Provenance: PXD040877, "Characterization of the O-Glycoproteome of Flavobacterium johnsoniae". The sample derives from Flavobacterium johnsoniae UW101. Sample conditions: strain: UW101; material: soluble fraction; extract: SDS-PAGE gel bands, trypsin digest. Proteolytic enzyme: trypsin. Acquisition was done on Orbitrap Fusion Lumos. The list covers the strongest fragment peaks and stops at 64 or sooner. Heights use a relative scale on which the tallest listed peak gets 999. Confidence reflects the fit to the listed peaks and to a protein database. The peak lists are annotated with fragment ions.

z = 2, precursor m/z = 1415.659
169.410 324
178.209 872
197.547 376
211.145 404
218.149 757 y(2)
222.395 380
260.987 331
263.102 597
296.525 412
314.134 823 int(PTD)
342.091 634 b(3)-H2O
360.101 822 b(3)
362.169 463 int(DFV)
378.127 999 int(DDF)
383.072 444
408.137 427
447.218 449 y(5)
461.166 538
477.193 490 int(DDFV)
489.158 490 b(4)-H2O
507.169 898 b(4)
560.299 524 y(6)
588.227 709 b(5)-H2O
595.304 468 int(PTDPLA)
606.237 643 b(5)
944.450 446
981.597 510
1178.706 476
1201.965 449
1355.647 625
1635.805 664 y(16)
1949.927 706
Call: EDDFVYLPTDPLASTSYENILGGN(deam)AK (highly likely, 90%)
Mods: deamidation on N24
Elemental formula: C126H188N28O46
Matched intensity: 54%
Protein: SusC-like TonB-dependent receptor (Fjoh_0736, A5FLZ8)
Organism: Flavobacterium johnsoniae
Residues whose order the peaks leave open: E1-D3, Y6-D10, P11-I20, G22-N24, A25-K26